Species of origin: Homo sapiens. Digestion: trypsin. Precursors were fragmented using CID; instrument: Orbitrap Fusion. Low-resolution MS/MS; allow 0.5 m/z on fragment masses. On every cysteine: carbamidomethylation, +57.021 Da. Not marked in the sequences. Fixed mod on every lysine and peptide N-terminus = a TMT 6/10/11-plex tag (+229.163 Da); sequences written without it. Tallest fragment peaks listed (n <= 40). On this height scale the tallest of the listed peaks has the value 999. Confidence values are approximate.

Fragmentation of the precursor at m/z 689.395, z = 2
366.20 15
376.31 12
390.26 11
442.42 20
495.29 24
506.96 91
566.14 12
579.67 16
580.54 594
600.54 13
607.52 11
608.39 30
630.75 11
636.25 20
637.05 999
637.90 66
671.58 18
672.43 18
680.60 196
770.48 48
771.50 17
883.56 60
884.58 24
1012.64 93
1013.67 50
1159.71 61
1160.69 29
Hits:
#1 ELQGLLEFLS (0.99)
PTMs: only the fixed ones
Calculated mass: 1376.7754 Da
Intensity explained: 25%
Bonds covered: 4 of 9
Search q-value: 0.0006
From protein: Sperm-associated antigen 5 (SPAG5, Q96R06)
Position in protein: 1184-1193
Observed mass: 1376.775 Da
Fragment ions: 680.60 precursor-H2O²⁺; 1012.64 b(7); 1159.71 b(8); 883.56 b(6); 1013.67 b(7)+i; 770.48 b(5); 608.39 y(5); 1160.69 b(8)+i; 884.58 b(6)+i; 495.29 y(4); 771.50 b(5)+i; 366.20 y(3)